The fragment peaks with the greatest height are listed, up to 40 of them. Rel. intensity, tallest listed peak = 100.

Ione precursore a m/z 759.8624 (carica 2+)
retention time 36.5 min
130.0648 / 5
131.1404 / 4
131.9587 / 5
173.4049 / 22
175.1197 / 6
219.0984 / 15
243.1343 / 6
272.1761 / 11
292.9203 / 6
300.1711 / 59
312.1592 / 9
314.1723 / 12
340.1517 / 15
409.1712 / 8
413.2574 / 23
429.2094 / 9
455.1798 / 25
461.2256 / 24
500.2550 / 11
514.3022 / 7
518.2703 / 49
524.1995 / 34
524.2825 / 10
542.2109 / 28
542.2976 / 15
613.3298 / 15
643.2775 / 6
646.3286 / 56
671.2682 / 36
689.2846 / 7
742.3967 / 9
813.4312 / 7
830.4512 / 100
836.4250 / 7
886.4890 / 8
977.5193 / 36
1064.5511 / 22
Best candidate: (-17.03)-QDLDSFALQSQQR - 0.99
Formula: C64H99N19O24
Calculated monoisotopic mass: 1517.7110 Da
Intensity explained: 61%
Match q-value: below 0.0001
Measured neutral mass: 1517.710 Da
Order not shown by the fragments: Q1-L3, A7-L8, S10-Q12
What each peak is:
  175.1197 y1
  312.1592 a3
  340.1517 b3
  455.1798 b4
  500.2550 y4-H2O
  518.2703 y4
  524.1995 b5-H2O
  542.2109 b5
  646.3286 y5
  671.2682 b6-H2O
  689.2846 b6
  813.4312 y7-NH3
  830.4512 y7
  977.5193 y8
  1064.5511 y9

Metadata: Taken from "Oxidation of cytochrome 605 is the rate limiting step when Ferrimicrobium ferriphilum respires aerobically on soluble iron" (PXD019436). The analysed material came from Ferrimicrobium acidiphilum DSM 19497. Experimental condition: strain: DSM 19497; material: cells. The digest was prepared with trypsin. Measured on Orbitrap Fusion (HCD).